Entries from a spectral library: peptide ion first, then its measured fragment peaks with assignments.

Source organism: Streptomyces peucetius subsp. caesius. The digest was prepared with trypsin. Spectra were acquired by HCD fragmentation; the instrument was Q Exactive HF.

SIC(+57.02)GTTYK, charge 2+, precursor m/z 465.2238
67.230 1
70.066 3
73.320 1
84.081 3 imm(K-NH3)
86.097 25 imm(L/I)
87.056 4
106.614 2
107.569 1
109.053 2
110.072 2
124.703 1
128.107 4
129.103 4 y1-H2O
130.087 3 y1-NH3
133.043 11 imm(C(cam))
136.076 3 imm(Y)
143.117 2
147.112 5 y1
155.117 2
165.600 2
173.129 100 a2
175.120 4
193.097 3
200.140 14
201.124 8 b2
225.263 2
225.284 4
242.113 2
242.185 2
259.380 2
259.796 2
262.317 2
274.188 2
301.095 2 int C(+57.02)GT-H2O
301.497 2
310.176 5 y2
319.107 2 int C(+57.02)GT
351.677 3
356.157 2 y6-H2O^2+
356.652 2 y6-NH3^2+
365.166 3 y6^2+
385.120 2
402.146 2
411.223 2 y3
439.465 2
455.100 1
479.094 2
512.264 3
551.287 2 y5-H2O
569.292 8 y5
702.343 6
729.323 19 y6
Probability correct: 99%